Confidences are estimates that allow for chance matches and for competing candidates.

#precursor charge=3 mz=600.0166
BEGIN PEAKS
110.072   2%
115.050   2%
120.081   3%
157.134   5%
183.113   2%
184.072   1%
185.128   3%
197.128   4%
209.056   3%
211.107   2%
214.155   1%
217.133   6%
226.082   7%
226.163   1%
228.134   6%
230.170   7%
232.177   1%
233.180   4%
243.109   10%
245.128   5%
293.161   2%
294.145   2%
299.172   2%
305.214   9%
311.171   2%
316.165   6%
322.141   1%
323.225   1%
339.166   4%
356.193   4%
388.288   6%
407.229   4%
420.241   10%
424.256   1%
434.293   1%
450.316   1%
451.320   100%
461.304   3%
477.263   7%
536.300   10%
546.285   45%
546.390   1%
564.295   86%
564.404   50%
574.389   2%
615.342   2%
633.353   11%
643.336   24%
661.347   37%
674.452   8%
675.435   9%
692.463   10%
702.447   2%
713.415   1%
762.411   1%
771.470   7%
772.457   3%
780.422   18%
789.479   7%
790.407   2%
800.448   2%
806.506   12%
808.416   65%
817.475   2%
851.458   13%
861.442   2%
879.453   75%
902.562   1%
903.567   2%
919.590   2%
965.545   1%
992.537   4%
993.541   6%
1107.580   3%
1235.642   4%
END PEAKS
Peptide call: [TMTpro]-DGSPFALNQLK[TMTpro] [very strong]
Bond coverage: 10 of 10
Protein match: 3-hydroxyisobutyryl-CoA hydrolase (HIBCH, A0A9F2N7M6)
Location: 290-300
Organism: Python bivittatus
Neutral mass: 1797.028 Da
Residues the ladder does not order: none
Peaks accounted for: y1 (451.320); y1^2+ (226.163); y2 (564.404); y3 (692.463); y4 (806.506); y5 (919.590); b1 (420.241); b2 (477.263); b3 (564.295); b4 (661.347); b5 (808.416); b6 (879.453); b7 (992.537); y1-NH3 (434.293); y2-H2O (546.390); y3-H2O (674.452); y3-NH3 (675.435); y4-NH3 (789.479); y5-NH3 (902.562); b3-H2O (546.285); b4-H2O (643.336); b5-H2O (790.407); b6-H2O (861.442); a3 (536.300); a4 (633.353); a5 (780.422); a6 (851.458); AL-CO internal (157.134); AL internal (185.128); PF-CO internal (217.133); LN internal (228.134); NQ internal (243.109); PF internal (245.128); ALN internal (299.172); PFA internal (316.165); LNQ internal (356.193); immonium F (120.081); whole tag (305.214)

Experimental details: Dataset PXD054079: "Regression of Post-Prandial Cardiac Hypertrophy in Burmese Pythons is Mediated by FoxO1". The analysed material came from Python bivittatus. Conditions of this sample: material: heart ventricle tissue; mixed: pooled feeding timepoints (TMT multiplex). Protein digestion was performed with trypsin. MS used: Q Exactive HF-X. Note that fragments of known charge are reported as if singly charged.